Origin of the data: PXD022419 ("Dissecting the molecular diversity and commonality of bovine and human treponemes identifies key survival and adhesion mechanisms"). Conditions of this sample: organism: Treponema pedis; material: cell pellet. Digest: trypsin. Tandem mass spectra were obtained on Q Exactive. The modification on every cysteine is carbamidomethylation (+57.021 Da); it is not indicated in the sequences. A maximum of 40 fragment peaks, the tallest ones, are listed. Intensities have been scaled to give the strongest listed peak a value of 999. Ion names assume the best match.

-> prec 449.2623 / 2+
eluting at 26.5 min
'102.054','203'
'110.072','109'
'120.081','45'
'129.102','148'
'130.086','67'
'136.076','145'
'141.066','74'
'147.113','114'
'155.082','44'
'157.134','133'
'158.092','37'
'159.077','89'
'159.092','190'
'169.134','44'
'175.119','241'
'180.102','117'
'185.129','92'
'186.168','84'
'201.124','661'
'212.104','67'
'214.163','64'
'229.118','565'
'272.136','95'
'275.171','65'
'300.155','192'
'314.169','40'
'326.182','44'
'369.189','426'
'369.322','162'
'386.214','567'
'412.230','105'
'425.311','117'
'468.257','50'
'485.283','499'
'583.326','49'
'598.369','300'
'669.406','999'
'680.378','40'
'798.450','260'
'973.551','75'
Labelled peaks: 102.054 imm(E), 157.134 int AI-CO, 158.092 y1-NH3+, 175.119 y1+, 185.129 int AI, 201.124 a2+, 212.104 int PN, 229.118 b2+, 272.136 y2-NH3+, 300.155 b3+, 314.169 int EAI, 369.189 y3-NH3+, 386.214 y3+, 468.257 y4-NH3+, 485.283 y4+, 598.369 y5+, 669.406 y6+, 798.450 y7+
What it could be:
1. VEAIVPNR: 99%
Mods: none
Elemental formula: C39H68N12O12
Intensity explained: 73%
Cleavages seen: 6 of 7
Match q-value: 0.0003
Source protein: Alpha-2-macroglobulin domain-containing protein (TPE_2584, S6A540)
Observed mass: 896.510 Da
Residues whose order the peaks leave open: P6-N7